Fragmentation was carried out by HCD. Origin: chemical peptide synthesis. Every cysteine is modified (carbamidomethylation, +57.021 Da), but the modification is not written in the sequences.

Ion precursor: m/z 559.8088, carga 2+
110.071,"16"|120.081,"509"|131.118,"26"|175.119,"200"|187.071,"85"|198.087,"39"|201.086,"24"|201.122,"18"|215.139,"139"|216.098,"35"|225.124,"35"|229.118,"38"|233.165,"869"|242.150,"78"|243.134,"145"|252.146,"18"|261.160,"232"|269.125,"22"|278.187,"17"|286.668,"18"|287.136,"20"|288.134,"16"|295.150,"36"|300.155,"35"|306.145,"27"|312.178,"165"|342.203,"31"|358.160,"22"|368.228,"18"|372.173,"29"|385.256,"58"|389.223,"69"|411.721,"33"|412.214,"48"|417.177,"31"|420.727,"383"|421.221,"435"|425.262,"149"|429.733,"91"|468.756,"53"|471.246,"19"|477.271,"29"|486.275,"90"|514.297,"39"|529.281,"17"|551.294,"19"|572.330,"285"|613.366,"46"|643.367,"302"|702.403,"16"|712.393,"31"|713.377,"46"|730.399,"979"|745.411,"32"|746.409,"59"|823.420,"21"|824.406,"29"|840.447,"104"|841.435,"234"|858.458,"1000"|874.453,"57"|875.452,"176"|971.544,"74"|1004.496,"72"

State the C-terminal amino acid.
R (arginine).

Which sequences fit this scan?
* FLQSAFLHR (99%)

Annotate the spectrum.
H immonium at 110.071 | F immonium at 120.081 | y1 at 175.119 | internal-QS-H2O at 198.087 | internal-QS at 216.098 | a2 at 233.165 | internal-LQ at 242.150 | b2 at 261.160 | internal-QSA-H2O at 269.125 | y4²⁺ at 286.668 | internal-QSA at 287.136 | internal-SAF-H2O at 288.134 | y2-NH3 at 295.150 | internal-SAF at 306.145 | y2 at 312.178 | b3 at 389.223 | y7-H2O²⁺ at 420.727 | y7-NH3²⁺ at 421.221 | y3 at 425.262 | y7²⁺ at 429.733 | y8-H2O²⁺ at 477.271 | y8²⁺ at 486.275 | b5-H2O at 529.281 | precursor-NH3²⁺ at 551.294 | y4 at 572.330 | y5 at 643.367 | y6-H2O at 712.393 | y6-NH3 at 713.377 | y6 at 730.399 | y7-H2O at 840.447 | y7-NH3 at 841.435 | y7 at 858.458 | y8 at 971.544
Looks chimeric with: IEEMVEPLR [z=2] - b2 at 243.134 | b3 at 372.173 | y3 at 385.256 | y4 at 514.297 | y5 at 613.366